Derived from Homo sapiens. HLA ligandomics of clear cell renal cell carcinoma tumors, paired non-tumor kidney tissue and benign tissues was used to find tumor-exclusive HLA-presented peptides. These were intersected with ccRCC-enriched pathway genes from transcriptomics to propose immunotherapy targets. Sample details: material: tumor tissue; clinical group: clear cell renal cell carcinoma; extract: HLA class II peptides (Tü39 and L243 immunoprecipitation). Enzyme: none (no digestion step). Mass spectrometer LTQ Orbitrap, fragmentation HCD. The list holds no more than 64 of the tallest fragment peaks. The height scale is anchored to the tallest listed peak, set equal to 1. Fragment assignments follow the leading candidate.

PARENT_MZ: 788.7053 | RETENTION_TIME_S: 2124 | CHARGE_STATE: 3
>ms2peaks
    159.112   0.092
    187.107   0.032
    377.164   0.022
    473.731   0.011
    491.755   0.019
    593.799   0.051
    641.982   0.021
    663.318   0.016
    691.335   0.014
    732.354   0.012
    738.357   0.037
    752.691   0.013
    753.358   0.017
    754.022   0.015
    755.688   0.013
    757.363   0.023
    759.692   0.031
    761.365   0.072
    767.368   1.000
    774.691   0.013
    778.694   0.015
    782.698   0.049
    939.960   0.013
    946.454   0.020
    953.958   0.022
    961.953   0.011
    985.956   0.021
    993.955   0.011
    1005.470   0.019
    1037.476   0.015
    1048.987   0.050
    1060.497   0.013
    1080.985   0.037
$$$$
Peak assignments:
159.112 → a2
187.107 → b2
377.164 → y4
473.731 → y10^2
691.335 → y7
759.692 → y22^3
767.368 → parent-CH4SO^3
782.698 → parent-H2O^3
946.454 → y10
985.956 → b19-NH3^2
993.955 → y19-NH3^2
1037.476 → y20-NH3^2
1060.497 → y12
1080.985 → y21-NH3^2
Top candidate: SVSSSSYRRM[+15.9949]FGGPGTASRPSSS (possible)
Observed mass: 2363.094 Da